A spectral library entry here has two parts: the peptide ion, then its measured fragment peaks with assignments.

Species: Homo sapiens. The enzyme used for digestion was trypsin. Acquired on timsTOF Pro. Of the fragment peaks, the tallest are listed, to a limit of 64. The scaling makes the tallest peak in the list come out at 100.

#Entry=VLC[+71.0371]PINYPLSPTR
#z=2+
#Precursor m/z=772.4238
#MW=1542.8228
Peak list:
[282.183, 9.8]
[326.135, 24.1]
[329.181, 9.0]
[344.147, 23.7]
[357.178, 9.1]
[373.228, 9.3]
[387.204, 10.3] <b3>
[388.212, 10.5]
[417.249, 10.4]
[482.227, 12.1]
[483.240, 8.8]
[500.238, 14.6]
[565.303, 13.1]
[574.330, 23.3]
[576.312, 15.2]
[579.325, 33.7] <y10++>
[582.330, 11.8]
[613.316, 13.8]
[631.340, 19.2]
[657.833, 9.0] <y11-NH3++>
[670.388, 62.7] <y6>
[673.400, 29.7]
[678.319, 9.2]
[684.355, 19.3]
[689.395, 30.1]
[744.427, 9.1]
[747.397, 21.4]
[750.404, 12.8]
[760.455, 12.1]
[763.399, 19.8] <prec-H2O++>
[777.390, 19.1]
[788.425, 33.0]
[788.461, 18.2]
[833.457, 40.4] <y7>
[859.464, 25.6]
[860.462, 28.0]
[861.505, 20.5]
[887.523, 10.6]
[906.488, 11.7]
[930.497, 73.6]
[947.494, 38.0] <y8>
[963.499, 33.9]
[1002.509, 13.3]
[1012.483, 11.8]
[1042.495, 16.6]
[1043.578, 21.5]
[1060.552, 11.8]
[1060.584, 8.9] <y9>
[1071.554, 29.6]
[1100.600, 72.3]
[1130.569, 25.3]
[1157.629, 100.0] <y10>
[1189.637, 12.1]
[1216.646, 17.3]
[1244.672, 11.3]
[1314.700, 12.0]
[1331.681, 99.0] <y11>
[1356.719, 12.9]
[1431.661, 10.6]
[1445.745, 37.6]
[1499.773, 12.5]
[1527.723, 9.9]
[1545.727, 54.8]
[1545.813, 98.4]
Confidence in the match: secure, 99%

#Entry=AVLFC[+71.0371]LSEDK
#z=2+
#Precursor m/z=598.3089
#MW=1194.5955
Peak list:
[262.140, 6.3] <y2>
[284.201, 2.1] <b3>
[285.201, 2.1]
[288.138, 2.1] <int. C[+71.0371]L>
[322.122, 2.0] <int. FC[+71.0371]>
[330.183, 5.1]
[357.161, 2.3] <int. C[+71.0371]LS-H2O>
[373.174, 6.8] <y3-H2O>
[375.169, 4.0] <int. C[+71.0371]LS>
[391.184, 6.4] <y3>
[397.173, 1.8]
[424.184, 1.9]
[435.207, 9.1] <int. LFC[+71.0371]>
[442.198, 2.2]
[443.263, 1.8]
[444.269, 2.9]
[445.198, 1.9]
[457.277, 17.0]
[459.198, 3.3]
[478.215, 33.1] <y4>
[482.262, 2.5]
[504.213, 2.7] <int. C[+71.0371]LSE>
[510.255, 2.2]
[528.249, 2.0]
[528.277, 1.8]
[546.289, 2.8]
[547.208, 2.0]
[556.347, 10.3]
[567.313, 2.6]
[591.298, 30.2] <y5>
[601.287, 2.1]
[619.240, 7.8]
[632.350, 3.4]
[635.323, 1.8]
[645.307, 3.3]
[651.280, 2.9]
[660.310, 2.6]
[669.427, 8.9]
[693.365, 2.1]
[700.363, 2.0]
[703.385, 2.6]
[747.331, 4.9] <y6-H2O>
[751.368, 1.7]
[765.343, 89.8] <y6>
[765.347, 2.7]
[766.312, 5.3]
[782.516, 3.3]
[807.391, 3.8]
[852.415, 1.9]
[861.496, 1.8]
[866.453, 3.3]
[879.387, 3.4]
[895.400, 2.4]
[897.543, 4.6]
[912.371, 1.6]
[912.410, 100.0] <y7>
[921.395, 1.7]
[953.514, 1.7]
[1008.487, 3.5]
[1025.494, 74.9] <y8>
[1027.520, 3.2]
[1082.625, 2.2]
[1083.609, 5.3]
[1134.558, 2.0]
Confidence in the match: secure, 99%

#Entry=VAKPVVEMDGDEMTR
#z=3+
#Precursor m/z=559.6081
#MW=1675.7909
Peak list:
[276.166, 6.1] <y2>
[296.198, 7.9] <int. PVV>
[299.208, 2.0] <b3>
[302.100, 2.7] <int. GDE>
[325.224, 3.9] <int. KPV>
[358.106, 3.0]
[368.263, 2.1] <a4>
[396.263, 2.8] <b4>
[397.246, 1.9]
[398.274, 4.8]
[407.207, 20.2] <y3>
[410.243, 2.0]
[417.127, 3.6] <int. DGDE>
[424.255, 4.0]
[424.294, 4.9] <int. KPVV>
[425.241, 10.2] <int. PVVE>
[428.251, 4.6]
[467.337, 4.3] <a5>
[495.330, 16.9] <b5>
[508.313, 3.4]
[518.243, 6.8] <y4-H2O>
[523.323, 4.2]
[526.351, 2.1]
[527.321, 2.9]
[533.345, 2.0]
[536.250, 44.2] <y4>
[553.335, 14.0]
[556.281, 2.7] <int. PVVEM>
[566.409, 7.8]
[594.398, 24.6] <b6>
[606.366, 3.0]
[624.372, 16.5]
[633.265, 2.8] <y5-H2O>
[651.277, 21.8] <y5>
[652.364, 7.3]
[657.364, 2.0]
[685.385, 2.1]
[689.802, 6.1] <y12++>
[695.440, 2.7]
[705.426, 3.4] <b7-H2O>
[708.298, 82.4] <y6>
[723.440, 52.0] <b7>
[725.432, 2.5]
[799.402, 5.4]
[805.313, 4.5] <y7-H2O>
[806.317, 7.8]
[823.324, 100.0] <y7>
[833.307, 3.5]
[854.481, 3.0] <b8>
[870.439, 4.0]
[936.351, 8.4] <y8-H2O>
[954.363, 37.9] <y8>
[971.446, 3.5]
[1047.377, 2.8]
[1065.392, 12.0] <y9-H2O>
[1083.403, 19.1] <y9>
[1141.544, 2.2]
[1182.469, 7.0] <y10>
[1341.599, 4.3]
[1360.576, 6.0] <y12-H2O>
[1378.592, 3.6] <y12>
[1379.576, 11.5]
[1488.676, 4.8] <y13-H2O>
[1506.697, 7.1] <y13>
Confidence in the match: secure, 99%

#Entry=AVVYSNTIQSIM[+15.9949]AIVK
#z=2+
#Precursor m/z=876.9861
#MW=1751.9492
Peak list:
[225.160, 4.7]
[260.197, 7.1]
[270.181, 9.8] <b3>
[385.212, 4.6]
[405.252, 4.3]
[430.309, 8.3]
[449.211, 4.7]
[465.204, 6.5]
[520.271, 5.0] <b5>
[533.301, 5.6]
[547.264, 6.0]
[561.273, 7.1]
[577.335, 25.5] <y5>
[617.299, 5.1] <b6-NH3>
[634.319, 5.3] <b6>
[648.339, 7.8]
[652.362, 8.4]
[660.338, 5.3]
[680.339, 4.5]
[684.348, 9.0]
[690.315, 5.0]
[690.423, 6.0] <y6>
[691.426, 7.8]
[702.885, 4.7]
[708.350, 4.9]
[717.358, 7.8] <b7-H2O>
[718.350, 5.6]
[719.353, 5.7]
[735.367, 12.4] <b7>
[748.365, 4.8]
[764.372, 9.6]
[777.454, 32.6] <y7>
[793.435, 5.5]
[813.423, 5.3]
[830.433, 7.6] <b8-H2O>
[842.525, 5.4]
[848.451, 7.7] <b8>
[867.449, 8.2]
[888.486, 4.8] <y8-NH3>
[891.452, 16.6]
[905.513, 55.2] <y8>
[954.602, 7.1] <y9-CH4SO>
[959.473, 4.5] <b9-NH3>
[972.495, 6.5]
[1004.532, 9.2]
[1018.597, 22.4] <y9>
[1075.578, 6.1]
[1077.572, 4.4]
[1119.640, 15.9] <y10>
[1170.689, 4.4]
[1204.622, 11.2]
[1222.593, 5.5]
[1233.683, 19.2] <y11>
[1320.722, 13.3] <y12>
[1321.724, 28.7]
[1367.691, 6.5]
[1435.744, 4.3]
[1448.746, 6.5]
[1466.772, 16.6]
[1484.777, 4.6]
[1523.768, 15.4]
[1565.824, 11.4] <y14-NH3>
[1751.885, 100.0]
[1754.929, 20.2]
Confidence in the match: secure, 99%

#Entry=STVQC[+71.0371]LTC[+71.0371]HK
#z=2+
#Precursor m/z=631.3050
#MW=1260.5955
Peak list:
[258.110, 12.9]
[262.086, 15.4]
[284.160, 12.0]
[297.115, 18.7]
[297.125, 24.9]
[340.159, 31.0]
[368.160, 12.0]
[383.232, 11.7]
[412.614, 11.3]
[424.697, 10.4]
[436.160, 11.1]
[458.223, 18.6] <y3>
[483.734, 10.4]
[491.180, 14.4]
[501.713, 10.0]
[526.249, 12.4]
[544.923, 11.5]
[546.278, 9.9]
[559.269, 37.5] <y4>
[560.227, 12.0]
[569.270, 18.8]
[583.222, 13.1]
[588.288, 50.5]
[588.778, 13.1]
[604.766, 12.0]
[618.261, 10.3]
[618.299, 15.8]
[620.284, 19.4]
[621.761, 10.1]
[623.294, 14.8]
[634.281, 60.4]
[645.242, 13.9]
[654.306, 20.7]
[655.323, 12.8] <y5-NH3>
[672.349, 25.8] <y5>
[672.894, 10.6]
[674.344, 13.0]
[683.319, 10.3]
[687.369, 16.2]
[719.402, 12.6]
[735.312, 14.3]
[747.363, 54.0]
[755.360, 18.3]
[756.352, 20.8]
[783.327, 14.5]
[792.333, 21.8]
[846.396, 84.2] <y6>
[876.399, 16.0]
[879.357, 68.7]
[879.376, 20.8]
[885.406, 14.3]
[905.474, 30.6]
[955.467, 11.5]
[957.442, 14.7] <y7-NH3>
[958.431, 14.2]
[971.427, 72.5]
[974.451, 34.6] <y7>
[975.459, 44.2]
[978.432, 39.9] <b8>
[979.430, 43.1] <b8 M+1>
[1004.461, 100.0]
[1007.470, 16.8]
[1073.532, 14.6] <y8>
[1077.500, 42.7]
Confidence in the match: secure, 99%

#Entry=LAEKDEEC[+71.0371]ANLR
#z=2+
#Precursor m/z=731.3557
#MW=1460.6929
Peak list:
[240.135, 2.5]
[258.144, 2.0]
[401.144, 1.3]
[438.230, 1.1]
[444.203, 1.0] <y7-H2O++>
[473.284, 1.4] <y4>
[478.235, 1.8]
[488.251, 1.9]
[499.302, 2.0]
[513.278, 1.8]
[520.712, 1.3]
[522.249, 2.5]
[540.282, 1.5]
[553.650, 1.0]
[556.261, 1.7]
[557.293, 4.0] <b5>
[561.245, 1.6]
[570.339, 1.8]
[576.278, 1.5]
[585.302, 1.6]
[618.822, 1.2]
[619.316, 1.3]
[628.284, 1.0]
[630.294, 1.6]
[630.786, 1.2] <y10-NH3++>
[644.297, 1.0] <b11++>
[647.329, 11.2] <y5>
[647.353, 2.5]
[651.319, 1.5]
[652.339, 1.0]
[661.820, 1.1]
[681.378, 1.4]
[713.841, 1.6]
[726.350, 1.1]
[750.346, 1.1]
[758.365, 1.5] <y6-H2O>
[776.372, 5.0] <y6>
[777.400, 1.2]
[778.363, 1.5]
[789.411, 1.1]
[795.437, 6.1]
[795.458, 4.2]
[813.381, 1.3]
[905.409, 7.5] <y7>
[971.440, 3.1]
[989.428, 1.2] <b8>
[1020.441, 14.1] <y8>
[1042.495, 1.1]
[1131.506, 3.5] <y9-NH3>
[1148.541, 20.3] <y9>
[1277.578, 10.5] <y10>
[1281.574, 2.5]
[1348.616, 11.8] <y11>
[1443.703, 9.1]
[1461.700, 100.0] <prec>
Confidence in the match: secure, 99%